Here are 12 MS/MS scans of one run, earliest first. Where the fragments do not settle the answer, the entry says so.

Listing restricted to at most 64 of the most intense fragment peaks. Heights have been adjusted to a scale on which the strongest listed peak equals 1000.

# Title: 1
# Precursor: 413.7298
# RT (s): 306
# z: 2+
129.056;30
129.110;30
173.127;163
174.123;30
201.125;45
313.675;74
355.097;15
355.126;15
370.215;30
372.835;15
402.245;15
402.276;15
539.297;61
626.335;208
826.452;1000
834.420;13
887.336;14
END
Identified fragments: y3 +INR (402.25), y4 +H (539.30), y5 +S (626.34), y5 2+ (313.68), y6 2+ +L (370.22), b2 +SL (201.13), a2 (173.13), parent (826.45)
Best hit: SLSHINR
Certainty: 0.85
Calculated mass: 825.4457 Da | Precursor error: -0.8 ppm | Bond coverage: 4 of 6 | Observed mass: 825.445 Da | Residues whose order the peaks leave open: I5-R7

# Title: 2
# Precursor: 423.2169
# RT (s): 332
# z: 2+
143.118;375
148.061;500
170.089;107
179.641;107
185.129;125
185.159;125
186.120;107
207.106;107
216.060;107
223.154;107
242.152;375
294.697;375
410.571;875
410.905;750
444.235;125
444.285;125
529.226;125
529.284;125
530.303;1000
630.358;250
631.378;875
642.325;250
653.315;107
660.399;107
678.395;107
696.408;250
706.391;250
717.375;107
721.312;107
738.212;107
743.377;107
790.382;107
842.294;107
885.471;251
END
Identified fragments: y1 +E (148.06), y6 (717.38), b2 +QI (242.15)
Best hit: QIIEDVE
Certainty: 0.45
Observed mass: 844.419 Da

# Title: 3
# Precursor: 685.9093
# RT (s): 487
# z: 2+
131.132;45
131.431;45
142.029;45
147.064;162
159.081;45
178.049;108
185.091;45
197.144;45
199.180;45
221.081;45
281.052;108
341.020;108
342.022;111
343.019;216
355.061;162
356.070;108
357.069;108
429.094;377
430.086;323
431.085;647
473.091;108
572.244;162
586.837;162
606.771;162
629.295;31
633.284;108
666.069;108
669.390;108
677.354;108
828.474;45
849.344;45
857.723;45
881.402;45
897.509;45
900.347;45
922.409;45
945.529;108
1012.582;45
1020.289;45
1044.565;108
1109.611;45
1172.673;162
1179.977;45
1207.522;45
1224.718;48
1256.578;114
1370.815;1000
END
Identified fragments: y8 (945.53), y9 +V (1044.57), y10 +K (1172.67), y10 2+ (586.84), b6 (669.39), b11 (1224.72), parent (1370.82)
Best hit: VVKVENALTNRK
Certainty: 0.80
Observed mass: 1369.804 Da

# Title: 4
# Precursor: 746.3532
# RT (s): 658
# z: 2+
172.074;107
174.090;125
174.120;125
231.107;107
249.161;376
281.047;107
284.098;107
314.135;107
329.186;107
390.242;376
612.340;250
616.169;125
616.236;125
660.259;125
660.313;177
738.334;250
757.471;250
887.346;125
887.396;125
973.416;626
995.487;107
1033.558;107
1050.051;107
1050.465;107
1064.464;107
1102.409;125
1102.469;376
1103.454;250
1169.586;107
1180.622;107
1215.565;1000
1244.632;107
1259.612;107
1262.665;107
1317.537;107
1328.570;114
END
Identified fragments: y9 (973.42), y10 +E (1102.47), y11 +L (1215.57), b3 +YIL (390.24), a2 (249.16), ESP internal (314.14)
Best hit: YILESPDTDHSSK
Certainty: 0.25
Observed mass: 1490.692 Da

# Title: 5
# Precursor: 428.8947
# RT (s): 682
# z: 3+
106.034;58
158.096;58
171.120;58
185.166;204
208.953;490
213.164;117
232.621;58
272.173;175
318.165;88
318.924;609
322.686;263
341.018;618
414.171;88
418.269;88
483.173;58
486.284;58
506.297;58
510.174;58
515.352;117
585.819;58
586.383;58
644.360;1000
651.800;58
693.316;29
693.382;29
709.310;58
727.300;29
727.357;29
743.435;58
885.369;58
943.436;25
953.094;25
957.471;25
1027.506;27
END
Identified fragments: nothing assigned
Best hit: no peptide assigned
Observed mass: 1283.662 Da

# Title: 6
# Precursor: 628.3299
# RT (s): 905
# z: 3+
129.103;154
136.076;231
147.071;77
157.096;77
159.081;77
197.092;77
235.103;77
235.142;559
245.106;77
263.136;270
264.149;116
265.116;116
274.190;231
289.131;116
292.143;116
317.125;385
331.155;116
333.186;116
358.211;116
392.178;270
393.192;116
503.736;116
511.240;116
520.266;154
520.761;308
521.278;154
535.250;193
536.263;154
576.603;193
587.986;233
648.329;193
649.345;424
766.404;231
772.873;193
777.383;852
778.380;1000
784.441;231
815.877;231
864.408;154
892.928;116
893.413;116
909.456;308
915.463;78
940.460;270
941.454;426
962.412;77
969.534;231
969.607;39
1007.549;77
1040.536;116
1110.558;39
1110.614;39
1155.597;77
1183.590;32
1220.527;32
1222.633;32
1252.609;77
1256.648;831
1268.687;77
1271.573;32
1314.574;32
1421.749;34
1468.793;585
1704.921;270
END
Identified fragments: nothing assigned
Best hit: unidentified
Observed mass: 1881.968 Da

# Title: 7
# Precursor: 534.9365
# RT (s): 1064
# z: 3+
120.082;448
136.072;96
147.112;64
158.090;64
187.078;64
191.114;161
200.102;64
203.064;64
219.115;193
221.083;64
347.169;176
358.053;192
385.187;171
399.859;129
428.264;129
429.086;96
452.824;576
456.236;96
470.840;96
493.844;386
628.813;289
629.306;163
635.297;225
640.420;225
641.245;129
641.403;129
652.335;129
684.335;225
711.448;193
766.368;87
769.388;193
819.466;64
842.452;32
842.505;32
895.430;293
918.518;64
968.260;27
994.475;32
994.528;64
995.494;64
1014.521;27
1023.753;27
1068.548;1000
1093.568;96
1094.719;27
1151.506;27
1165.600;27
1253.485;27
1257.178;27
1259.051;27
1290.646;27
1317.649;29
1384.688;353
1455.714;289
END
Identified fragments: nothing assigned
Best hit: unidentified
Observed mass: 1601.788 Da

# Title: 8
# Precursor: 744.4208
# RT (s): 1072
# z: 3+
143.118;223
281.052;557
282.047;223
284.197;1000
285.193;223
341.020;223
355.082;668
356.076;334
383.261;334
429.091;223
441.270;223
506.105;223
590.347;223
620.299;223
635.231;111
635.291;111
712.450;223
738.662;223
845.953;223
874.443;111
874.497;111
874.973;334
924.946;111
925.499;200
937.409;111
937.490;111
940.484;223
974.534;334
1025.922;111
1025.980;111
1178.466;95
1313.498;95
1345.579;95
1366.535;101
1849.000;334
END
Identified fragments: y17 2+ (845.95), y19 +TG (1849.00), y20 2+ +V (974.53), b3 +AVL (284.20), b4 +V (383.26), a2 (143.12)
Best hit: AVLVTGGGGEGNHGLPNKITVIK
Certainty: 0.60
Observed mass: 2230.241 Da

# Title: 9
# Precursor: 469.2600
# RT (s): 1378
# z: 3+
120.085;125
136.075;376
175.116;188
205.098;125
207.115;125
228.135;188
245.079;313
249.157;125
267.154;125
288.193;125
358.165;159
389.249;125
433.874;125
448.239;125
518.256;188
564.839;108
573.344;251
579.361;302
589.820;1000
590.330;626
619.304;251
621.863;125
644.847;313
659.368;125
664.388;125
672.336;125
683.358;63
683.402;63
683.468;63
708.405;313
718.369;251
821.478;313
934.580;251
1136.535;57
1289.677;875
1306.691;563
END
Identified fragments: y1 +R (175.12), y4 +YIK (579.36), y5 +E (708.41), y6 +L (821.48), y7 +L (934.58), y9 2+ +DE (589.82), y10 +Q (1306.69), b2 +VQ (228.14), y10-NH3 (1289.68), y10-H2O 2+ (644.85), Y immonium (136.08)
Best hit: VQDELLEYIKR
Certainty: 0.95
Calculated mass: 1404.7613 Da | Precursor error: -2.2 ppm | Bond coverage: 7 of 10 | Observed mass: 1404.758 Da | Residues whose order the peaks leave open: D3-E4, Y8-K10

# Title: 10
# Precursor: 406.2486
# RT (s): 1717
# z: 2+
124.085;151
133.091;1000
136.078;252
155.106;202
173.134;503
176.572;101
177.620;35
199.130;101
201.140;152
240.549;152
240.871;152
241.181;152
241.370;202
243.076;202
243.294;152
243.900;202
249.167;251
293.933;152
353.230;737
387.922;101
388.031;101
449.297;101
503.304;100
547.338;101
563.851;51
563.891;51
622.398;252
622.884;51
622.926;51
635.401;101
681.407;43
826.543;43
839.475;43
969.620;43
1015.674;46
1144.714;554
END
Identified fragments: nothing assigned
Best hit: unknown
Observed mass: 810.483 Da

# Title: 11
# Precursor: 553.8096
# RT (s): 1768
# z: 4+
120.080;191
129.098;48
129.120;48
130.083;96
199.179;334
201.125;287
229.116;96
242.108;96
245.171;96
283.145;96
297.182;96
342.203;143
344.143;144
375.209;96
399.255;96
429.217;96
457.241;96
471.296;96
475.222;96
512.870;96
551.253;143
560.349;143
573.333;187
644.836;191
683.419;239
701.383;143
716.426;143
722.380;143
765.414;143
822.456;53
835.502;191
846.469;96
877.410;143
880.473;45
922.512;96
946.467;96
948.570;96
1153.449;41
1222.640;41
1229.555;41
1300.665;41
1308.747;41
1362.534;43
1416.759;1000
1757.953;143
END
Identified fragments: y11 (1416.76), y12 2+ +I (765.41), y14 +DL (1757.95), b3 +LLD (342.20), a2 (199.18), DID internal (344.14)
Best hit: LLDIDLIDEETRQELLRK
Certainty: 0.40
Observed mass: 2211.209 Da

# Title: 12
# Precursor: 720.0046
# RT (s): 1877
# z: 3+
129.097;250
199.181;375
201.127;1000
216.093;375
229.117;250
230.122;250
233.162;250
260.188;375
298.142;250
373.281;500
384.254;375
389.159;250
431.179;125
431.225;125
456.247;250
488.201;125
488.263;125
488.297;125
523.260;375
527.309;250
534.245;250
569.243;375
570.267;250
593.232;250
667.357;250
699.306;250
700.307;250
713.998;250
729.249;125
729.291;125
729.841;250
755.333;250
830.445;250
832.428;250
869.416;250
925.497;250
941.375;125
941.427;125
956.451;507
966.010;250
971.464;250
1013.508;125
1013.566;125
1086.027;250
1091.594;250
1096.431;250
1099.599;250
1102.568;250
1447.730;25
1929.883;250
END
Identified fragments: nothing assigned
Best hit: no peptide assigned
Observed mass: 2156.992 Da

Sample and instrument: The sample: organism: Schwanniomyces etchellsii; strain: CECT 11406; material: yeast cells. The proteins were cleaved with trypsin. Analysis was carried out on TripleTOF 6600+.